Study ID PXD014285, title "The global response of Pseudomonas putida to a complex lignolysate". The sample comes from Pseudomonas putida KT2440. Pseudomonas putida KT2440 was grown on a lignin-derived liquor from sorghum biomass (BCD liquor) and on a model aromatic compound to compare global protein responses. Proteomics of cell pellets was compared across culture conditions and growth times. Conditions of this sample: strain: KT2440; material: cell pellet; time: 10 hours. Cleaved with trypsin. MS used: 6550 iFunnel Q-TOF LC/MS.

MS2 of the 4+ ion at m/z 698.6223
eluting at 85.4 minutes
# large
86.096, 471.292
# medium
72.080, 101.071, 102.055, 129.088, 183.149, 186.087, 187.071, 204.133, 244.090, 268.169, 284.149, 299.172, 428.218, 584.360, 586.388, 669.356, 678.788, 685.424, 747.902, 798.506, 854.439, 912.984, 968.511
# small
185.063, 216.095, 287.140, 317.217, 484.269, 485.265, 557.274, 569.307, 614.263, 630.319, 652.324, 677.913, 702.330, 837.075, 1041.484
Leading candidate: NALEQLGQIVADQLENGAEITLPGIGK
Confidence in the match: fairly confident, 90%
Other contenders: none close
Chemical formula: C121H203N33O42 | Theoretical neutral mass: 2790.4763 Da | Explained intensity: 69% | Backbone bonds with an ion: 11 of 26 | Protein match: DNA-binding protein HU, form N (hupN, Q88P78) | Species: Pseudomonas putida | Measured neutral mass: 2790.460 Da | Order not shown by the fragments: N1-A2, Q5-L6, G7-Q8, V10-E19, T21-L22, P23-G24, G26-K27
What each peak is: 72.080 immonium V; 86.096 immonium L/I; 101.071 immonium Q; 102.055 immonium E; 186.087 b2; 187.071 internal AD; 204.133 y2; 244.090 internal DQ; 299.172 b3; 317.217 y3; 428.218 b4; 471.292 y5; 652.324 b6-NH3; 669.356 b6; 685.424 y7; 798.506 y8; 854.439 b8; 912.984 y18++